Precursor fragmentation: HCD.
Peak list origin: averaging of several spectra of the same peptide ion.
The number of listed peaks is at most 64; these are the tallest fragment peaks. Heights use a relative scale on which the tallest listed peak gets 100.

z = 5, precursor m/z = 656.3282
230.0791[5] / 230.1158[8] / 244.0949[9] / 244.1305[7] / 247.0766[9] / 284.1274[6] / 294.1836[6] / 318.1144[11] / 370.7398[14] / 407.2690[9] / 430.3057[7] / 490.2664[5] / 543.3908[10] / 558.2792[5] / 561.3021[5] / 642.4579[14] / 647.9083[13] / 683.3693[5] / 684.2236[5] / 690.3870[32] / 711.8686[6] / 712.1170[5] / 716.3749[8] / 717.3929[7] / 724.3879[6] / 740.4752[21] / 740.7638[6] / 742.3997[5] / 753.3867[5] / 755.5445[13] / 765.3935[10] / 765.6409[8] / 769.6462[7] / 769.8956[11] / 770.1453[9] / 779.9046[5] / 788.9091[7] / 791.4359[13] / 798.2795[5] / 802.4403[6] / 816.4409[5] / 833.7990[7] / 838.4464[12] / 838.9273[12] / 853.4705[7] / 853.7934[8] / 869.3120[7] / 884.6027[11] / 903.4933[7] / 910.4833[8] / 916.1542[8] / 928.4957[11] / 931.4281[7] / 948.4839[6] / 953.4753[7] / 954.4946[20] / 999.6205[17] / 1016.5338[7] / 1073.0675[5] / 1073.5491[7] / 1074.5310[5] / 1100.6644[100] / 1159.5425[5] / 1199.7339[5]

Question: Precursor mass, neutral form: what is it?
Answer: 3276.605 Da, obtained as 5 × (m/z − 1.00728).

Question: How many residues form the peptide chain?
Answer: It contains 29 residues.

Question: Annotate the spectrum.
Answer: y2 = 294.1836; y3 = 407.2690; y6 = 690.3870; y7 = 791.4359; y8 = 928.4957; y12²⁺ = 724.3879; y13²⁺ = 788.9091; y14²⁺ = 838.4464; y17²⁺ = 1016.5338; y18²⁺ = 1073.0675; y22³⁺ = 853.4705; y24³⁺ = 916.1542; y25³⁺ = 954.4946; b3 = 318.1144; y8-H2O = 910.4833; y13-H2O²⁺ = 779.9046; internal PAD = 284.1274; y22³⁺ isotope = 853.7934

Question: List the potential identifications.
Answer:
1. AMDVDGMGDKIIDQLVEKEYVHTPADLFK (99%)

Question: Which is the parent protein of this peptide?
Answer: DNA ligase (ligA, P15042), residues 448 to 476.

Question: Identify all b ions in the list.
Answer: b3.

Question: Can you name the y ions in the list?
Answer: y2, y3, y6, y7, y8, y12, y13, y14, y17, y18, y22, y24 and y25.

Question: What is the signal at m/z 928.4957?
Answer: m/z 928.4957 is labelled y8, which refers to the last 8 residues (HTPADLFK), charge 1+.